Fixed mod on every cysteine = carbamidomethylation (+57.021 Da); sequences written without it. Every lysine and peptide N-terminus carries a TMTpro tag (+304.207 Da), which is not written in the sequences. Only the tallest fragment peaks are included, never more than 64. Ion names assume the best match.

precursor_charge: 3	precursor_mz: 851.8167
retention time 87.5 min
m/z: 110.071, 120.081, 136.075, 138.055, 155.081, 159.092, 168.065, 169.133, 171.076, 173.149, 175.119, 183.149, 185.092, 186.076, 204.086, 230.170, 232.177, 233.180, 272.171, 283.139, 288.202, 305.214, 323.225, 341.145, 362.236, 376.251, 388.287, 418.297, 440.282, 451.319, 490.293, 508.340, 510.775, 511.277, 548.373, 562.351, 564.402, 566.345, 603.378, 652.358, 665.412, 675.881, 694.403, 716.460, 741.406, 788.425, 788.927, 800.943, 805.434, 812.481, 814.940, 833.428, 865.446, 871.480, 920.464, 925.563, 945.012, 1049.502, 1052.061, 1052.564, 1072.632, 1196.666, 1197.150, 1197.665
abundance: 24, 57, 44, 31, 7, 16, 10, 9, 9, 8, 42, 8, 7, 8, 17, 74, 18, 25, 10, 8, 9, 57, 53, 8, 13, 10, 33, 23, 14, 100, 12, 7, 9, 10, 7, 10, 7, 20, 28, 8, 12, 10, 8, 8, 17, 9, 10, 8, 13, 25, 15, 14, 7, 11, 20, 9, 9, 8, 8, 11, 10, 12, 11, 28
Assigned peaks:
y(1)	451.32
imm F	120.08
intact tag	305.21
b(3)	603.38
y(4)	812.48
b(6)	920.46
y(2)	566.35
b(8)++	741.41
b(9)++	814.94
b(1)	362.24
b(5)	805.43
y(3)	665.41
b(2)	490.29
b(10)++	871.48
b(13)++ isotope	1052.56
y(6)	1072.63
y(5)	925.56
b(11)++	945.01
b(13)++	1052.06
b(7)	1049.50
Likeliest peptide: GQLSDDEKFLFVDK
Est. probability: 99%
Modified residues: only the fixed ones
Chemical formula: C98[13C]21H188N20[15N]6O34
Calculated mass: 2552.4308 Da
Precursor error: -1.0 ppm
Backbone bonds with an ion: 12 of 13
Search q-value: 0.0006
Protein's organism: Homo sapiens
Precursor neutral mass: 2552.428 Da

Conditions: The analysed material came from Homo sapiens. The digestion used trypsin. Run on Orbitrap Exploris 480, fragmented with HCD.